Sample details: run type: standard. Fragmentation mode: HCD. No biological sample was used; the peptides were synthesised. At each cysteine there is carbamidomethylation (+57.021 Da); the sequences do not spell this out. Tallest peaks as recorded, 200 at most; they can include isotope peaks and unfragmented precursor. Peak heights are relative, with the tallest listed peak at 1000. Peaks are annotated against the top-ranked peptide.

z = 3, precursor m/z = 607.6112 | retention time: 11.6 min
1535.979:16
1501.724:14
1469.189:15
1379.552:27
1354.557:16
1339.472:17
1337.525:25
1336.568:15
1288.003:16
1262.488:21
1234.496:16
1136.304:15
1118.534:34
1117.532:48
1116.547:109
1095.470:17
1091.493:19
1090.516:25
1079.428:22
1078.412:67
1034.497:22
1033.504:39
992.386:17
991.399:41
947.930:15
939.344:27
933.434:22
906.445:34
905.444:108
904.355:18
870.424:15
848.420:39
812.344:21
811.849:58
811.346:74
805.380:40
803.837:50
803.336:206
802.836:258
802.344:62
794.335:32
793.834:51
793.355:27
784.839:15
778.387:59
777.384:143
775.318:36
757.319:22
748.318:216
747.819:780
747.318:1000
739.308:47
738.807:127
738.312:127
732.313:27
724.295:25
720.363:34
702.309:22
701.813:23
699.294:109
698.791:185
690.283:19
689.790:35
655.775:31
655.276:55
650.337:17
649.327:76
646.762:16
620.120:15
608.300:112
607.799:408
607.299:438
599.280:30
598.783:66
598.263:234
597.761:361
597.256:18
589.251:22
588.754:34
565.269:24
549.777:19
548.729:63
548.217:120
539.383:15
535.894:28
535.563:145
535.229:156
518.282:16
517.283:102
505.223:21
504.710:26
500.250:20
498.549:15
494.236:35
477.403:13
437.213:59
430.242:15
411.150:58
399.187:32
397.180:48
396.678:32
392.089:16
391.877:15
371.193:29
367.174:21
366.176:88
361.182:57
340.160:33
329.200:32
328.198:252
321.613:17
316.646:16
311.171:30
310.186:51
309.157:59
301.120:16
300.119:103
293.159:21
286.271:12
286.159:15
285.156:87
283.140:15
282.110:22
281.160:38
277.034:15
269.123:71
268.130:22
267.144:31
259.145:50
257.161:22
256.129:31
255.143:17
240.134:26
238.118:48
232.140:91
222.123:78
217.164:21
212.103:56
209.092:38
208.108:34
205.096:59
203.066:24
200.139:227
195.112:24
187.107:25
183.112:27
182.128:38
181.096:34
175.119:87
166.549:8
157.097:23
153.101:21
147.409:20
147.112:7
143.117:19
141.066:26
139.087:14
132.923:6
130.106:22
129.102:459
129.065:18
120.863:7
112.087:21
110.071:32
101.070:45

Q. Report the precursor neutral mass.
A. It comes to 1819.812 Da, via (m/z − 1.00728) × 3.

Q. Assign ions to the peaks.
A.
m/z 175.119: y1 +R
m/z 232.140: y2 +G
m/z 361.182: y3 +E
m/z 181.096: y3^2
m/z 517.283: y4 +R
m/z 259.145: y4^2
m/z 396.678: y6^2 +CD
m/z 504.710: y8^2 +SE
m/z 597.761: y10^2 +VS
m/z 655.276: y11^2 +D
m/z 698.791: y12^2 +S
m/z 747.318: y13^2 +P
m/z 498.549: y13^3
m/z 811.346: y14^2 +Q
m/z 200.139: b2 +AK
m/z 328.198: b3 +Q
m/z 775.318: y6-NH3
m/z 904.355: y7-NH3
m/z 1078.412: y9-NH3
m/z 588.754: y10-H2O^2
m/z 646.762: y11-NH3^2
m/z 1379.552: y12-NH3
m/z 689.790: y12-H2O^2
m/z 690.283: y12-NH3^2
m/z 738.312: y13-H2O^2
m/z 738.807: y13-NH3^2
m/z 802.344: y14-H2O^2
m/z 802.836: y14-NH3^2
m/z 182.128: b2-H2O
m/z 183.112: b2-NH3
m/z 310.186: b3-H2O
m/z 311.171: b3-NH3
m/z 187.107: internal-VS
m/z 203.066: internal-SD
m/z 257.161: internal-KQ
m/z 282.110: internal-PSD-H2O
m/z 300.119: internal-PSD
m/z 399.187: internal-PSDV
m/z 101.070: imm Q
m/z 112.087: imm R-NH3
m/z 301.120: internal-PSD M+1
m/z 329.200: b3 M+1
m/z 518.282: y4 M+1
m/z 589.251: y10-H2O^2 M+1
m/z 598.263: y10^2 M+1
m/z 655.775: y11^2 M+1
m/z 699.294: y12^2 M+1
m/z 739.308: y13-NH3^2 M+1
m/z 747.819: y13^2 M+1
m/z 748.318: y13^2 M+2
m/z 803.336: y14-NH3^2 M+1
m/z 803.837: y14-NH3^2 M+2
m/z 811.849: y14^2 M+1
m/z 812.344: y14^2 M+2

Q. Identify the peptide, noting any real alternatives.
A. AKQPSDVSSECDREGR (99%)